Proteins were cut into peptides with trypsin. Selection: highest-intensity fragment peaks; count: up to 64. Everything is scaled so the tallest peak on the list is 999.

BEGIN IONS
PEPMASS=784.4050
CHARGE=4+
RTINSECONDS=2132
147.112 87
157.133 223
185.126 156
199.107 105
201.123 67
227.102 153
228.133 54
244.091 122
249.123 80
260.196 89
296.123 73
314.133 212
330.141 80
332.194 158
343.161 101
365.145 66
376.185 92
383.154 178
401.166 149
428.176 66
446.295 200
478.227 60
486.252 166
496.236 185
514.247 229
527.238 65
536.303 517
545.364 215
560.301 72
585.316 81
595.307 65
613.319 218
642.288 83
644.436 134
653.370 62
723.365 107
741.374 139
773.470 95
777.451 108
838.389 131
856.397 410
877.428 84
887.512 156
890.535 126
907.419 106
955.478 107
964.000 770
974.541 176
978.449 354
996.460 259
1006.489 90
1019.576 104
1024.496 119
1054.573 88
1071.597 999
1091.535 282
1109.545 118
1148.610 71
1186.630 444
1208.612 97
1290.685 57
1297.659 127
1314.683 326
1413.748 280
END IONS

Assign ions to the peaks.
y1 = 147.112, y2 = 260.196, y4 = 446.295, y5 = 545.364, y6 = 644.436, y7 = 773.470, y8 = 887.512, y9 = 974.541, y10 = 1071.597, y10++ = 536.303, y11 = 1186.630, y12 = 1314.683, y13 = 1413.748, y18++ = 964.000, b2 = 185.126, b3 = 332.194, b5 = 560.301, b6 = 723.365, b7 = 838.389, b9 = 996.460, b10 = 1109.545, b11 = 1208.612, y10-NH3 = 1054.573, y12-NH3 = 1297.659, y18-NH3++ = 955.478, b9-H2O = 978.449, b10-H2O = 1091.535, a2 = 157.133, internal PE-CO = 199.107, internal SI = 201.123, internal PE = 227.102, internal VQ = 228.133, internal QD = 244.091, internal PES-H2O = 296.123, internal PES = 314.133, internal VQD = 343.161, internal FLD = 376.185, internal PESS = 401.166, internal QDPS = 428.176, internal PESSI = 514.247, internal PESSIV = 613.319

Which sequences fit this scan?
AIFLDYDGTLVPESSIVQDPSNEVVSVLK (0.90)